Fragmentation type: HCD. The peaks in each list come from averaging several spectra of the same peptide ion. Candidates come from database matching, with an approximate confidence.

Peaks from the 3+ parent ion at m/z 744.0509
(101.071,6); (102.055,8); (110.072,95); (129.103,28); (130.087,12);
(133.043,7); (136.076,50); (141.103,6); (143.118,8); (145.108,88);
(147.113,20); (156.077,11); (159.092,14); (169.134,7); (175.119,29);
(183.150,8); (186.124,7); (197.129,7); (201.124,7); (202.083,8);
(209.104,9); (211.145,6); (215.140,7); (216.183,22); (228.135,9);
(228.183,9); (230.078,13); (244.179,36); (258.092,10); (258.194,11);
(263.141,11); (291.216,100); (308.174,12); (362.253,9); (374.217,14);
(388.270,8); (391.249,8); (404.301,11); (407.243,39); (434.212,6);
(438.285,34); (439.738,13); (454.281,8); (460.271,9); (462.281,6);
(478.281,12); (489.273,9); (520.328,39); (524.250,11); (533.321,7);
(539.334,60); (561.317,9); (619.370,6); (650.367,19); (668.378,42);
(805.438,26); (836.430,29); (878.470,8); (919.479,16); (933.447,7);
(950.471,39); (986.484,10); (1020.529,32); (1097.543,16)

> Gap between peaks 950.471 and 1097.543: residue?
Gap of 147.072 observed, consistent with residue mass 147.068 for phenylalanine (F).

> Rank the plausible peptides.
(+144.10)-VYISNDNFITNHETFK(+144.10) (very strong)

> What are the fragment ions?
  291.216 y1
  438.285 y2
  539.334 y3
  668.378 y4
  805.438 y5
  919.479 y6
  1020.529 y7
  244.179 b1
  407.243 b2
  520.328 b3
  836.430 b6
  950.471 b7
  1097.543 b8
  650.367 y4-H2O
  933.447 b7-NH3
  216.183 a1
  197.129 int. IT-H2O
  201.124 int. IS
  202.083 int. SN
  215.140 int. IT
  230.078 int. ND
  102.055 imm E
  110.072 imm H
  136.076 imm Y
  145.108 tag ion